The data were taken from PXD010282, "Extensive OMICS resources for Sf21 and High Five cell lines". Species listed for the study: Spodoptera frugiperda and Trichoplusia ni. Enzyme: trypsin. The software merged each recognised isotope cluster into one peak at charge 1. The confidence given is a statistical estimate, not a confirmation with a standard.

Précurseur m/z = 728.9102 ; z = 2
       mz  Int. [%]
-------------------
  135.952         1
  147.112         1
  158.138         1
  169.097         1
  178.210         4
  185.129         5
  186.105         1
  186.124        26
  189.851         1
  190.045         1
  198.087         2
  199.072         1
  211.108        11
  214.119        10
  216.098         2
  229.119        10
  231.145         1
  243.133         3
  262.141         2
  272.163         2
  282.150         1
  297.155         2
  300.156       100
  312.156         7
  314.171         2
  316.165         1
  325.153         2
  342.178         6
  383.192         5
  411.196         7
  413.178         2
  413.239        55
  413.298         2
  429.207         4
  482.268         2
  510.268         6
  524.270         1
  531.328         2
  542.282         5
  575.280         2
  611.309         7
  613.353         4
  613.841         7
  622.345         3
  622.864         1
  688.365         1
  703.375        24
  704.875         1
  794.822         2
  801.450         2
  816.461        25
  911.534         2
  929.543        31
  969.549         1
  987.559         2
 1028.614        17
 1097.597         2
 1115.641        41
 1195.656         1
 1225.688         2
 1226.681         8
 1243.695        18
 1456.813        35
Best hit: NVQSVLLGDRLDK (prob. 99%)
Modifications: none
Calculated mass: 1455.8045 Da
Precursor mass error: +0.9 ppm
Explained intensity: 56%
From protein: Fanconi anemia group I protein homolog (LOC113492095, A0A7E5VA98)
Residues: 884-896
Taxon: Trichoplusia ni
Precursor neutral mass: 1455.806 Da
Residues the ladder does not order: N1-V2, G8-D9, R10-L11
Fragment annotation:
- 1115.641: y10
- 1456.813: p
- 929.543: y8
- 186.124: a2
- 816.461: y7
- 703.375: y6
- 1243.695: y11
- 1028.614: y9
- 229.119: internal LD
- 214.119: b2
- 1226.681: y11-NH3
- 411.196: b4-H2O
- 613.841: y11-NH3^2
- 342.178: b3
- 510.268: b5-H2O
- 429.207: b4
- 613.353: y11-H2O^2
- 622.345: y11^2
- 531.328: y4
- 1225.688: y11-H2O
- 325.153: b3-NH3
- 216.098: internal QS
- 911.534: y8-H2O
- 198.087: internal QS-H2O
- 262.141: y2
- 147.112: y1